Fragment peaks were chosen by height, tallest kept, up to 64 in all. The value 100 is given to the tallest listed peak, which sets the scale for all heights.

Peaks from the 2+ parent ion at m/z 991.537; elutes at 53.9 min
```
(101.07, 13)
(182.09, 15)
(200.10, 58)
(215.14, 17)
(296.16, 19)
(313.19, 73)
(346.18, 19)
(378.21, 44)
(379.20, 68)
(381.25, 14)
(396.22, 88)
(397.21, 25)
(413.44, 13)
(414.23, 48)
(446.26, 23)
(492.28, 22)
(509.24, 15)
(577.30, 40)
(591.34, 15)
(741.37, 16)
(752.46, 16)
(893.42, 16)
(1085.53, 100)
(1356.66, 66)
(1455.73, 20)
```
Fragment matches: {"446.26": "y_3 +LE[+57.0215]K", "577.30": "y_4 +M", "1085.53": "y_8", "1356.66": "y_11 +GTL", "1455.73": "y_12 +V", "200.10": "b_2 +QA", "313.19": "b_3 +L", "414.23": "b_4 +T", "182.09": "b_2-H2O", "296.16": "b_3-NH3", "396.22": "b_4-H2O", "397.21": "b_4-NH3", "101.07": "a_1", "215.14": "int. LT", "346.18": "int. PFT", "509.24": "int. TYML"}
First choice: QALTIVGTLPFTYMLE[+57.0215]K (prob. 70%); alternatively something else (prob. 30%)

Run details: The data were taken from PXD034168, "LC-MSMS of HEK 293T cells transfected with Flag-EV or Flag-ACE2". The biological source of the sample is Homo sapiens. Recorded for this sample: strain: HEK293T; material: cell lysate; genotype: Flag-ACE2 overexpression; treatment: bait: Flag-ACE2; extract: anti-FLAG M2 immunoprecipitation, whole gel lane. The proteins were cleaved with trypsin. Instrument = Q Exactive HF; fragmentation = HCD.